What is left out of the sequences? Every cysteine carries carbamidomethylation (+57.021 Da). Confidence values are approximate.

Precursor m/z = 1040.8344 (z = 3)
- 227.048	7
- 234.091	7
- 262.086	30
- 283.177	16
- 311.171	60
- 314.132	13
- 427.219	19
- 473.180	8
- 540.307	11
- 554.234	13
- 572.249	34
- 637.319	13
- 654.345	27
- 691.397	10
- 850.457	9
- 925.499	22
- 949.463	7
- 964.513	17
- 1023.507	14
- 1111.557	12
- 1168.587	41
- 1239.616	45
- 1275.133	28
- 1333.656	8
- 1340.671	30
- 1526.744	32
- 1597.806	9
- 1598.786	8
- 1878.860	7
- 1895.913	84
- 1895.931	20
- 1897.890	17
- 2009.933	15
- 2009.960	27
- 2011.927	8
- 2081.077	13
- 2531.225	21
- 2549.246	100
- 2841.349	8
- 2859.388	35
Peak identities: {"y6": 691.397, "y8 +SF": 925.499, "y11 +GAD": 1168.587, "y12 +A": 1239.616, "y13 +T": 1340.671, "y14 +W": 1526.744, "y15 +A": 1597.806, "y18 +PSN": 1895.913, "y19 +N": 2009.960, "y24": 2549.246, "y24(2+)": 1275.133, "y27 +PNV": 2859.388, "b2 +TC": 262.086, "b4 +PN": 473.180, "b5 +V": 572.249, "b10": 1111.557, "b19": 2009.933, "y9-17": 1023.507, "y18-17": 1878.860, "y24-18": 2531.225, "b5-18": 554.234, "a2": 234.091, "int PNV": 311.171, "int PSE": 314.132, "int PSEL": 427.219, "int PSELL": 540.307, "int PSELLN": 654.345}
Leading candidate: TCPNVPSELLNPSNAWTAGADSFSTEVKK (highly likely)
PTMs: only the fixed ones
Molecular formula: C135H210N36O47S
Theoretical neutral mass: 3119.4870 Da
Mass error: -1.8 ppm
Share of listed intensity explained: 83%
Backbone bonds with an ion: 13 of 28
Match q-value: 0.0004
Observed mass: 3119.481 Da
Residues the ladder does not order: T1-C2, P3-N4, P6-L10, P12-N14, A20-D21, S22-F23, S24-K29

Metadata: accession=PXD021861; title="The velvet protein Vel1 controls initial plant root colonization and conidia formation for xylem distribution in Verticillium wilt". In terms of species, the sample is from Verticillium dahliae JR2. Conditions of this sample: strain: JR2; material: mycelium; medium: potato dextrose medium; time: 72 h growth; extract: GFP-Trap affinity pull-down. Digestion enzyme: trypsin. MS used: Q Exactive HF. Peaks come from MaxQuant's processed lists, in which most multiply charged fragments are given as 1+.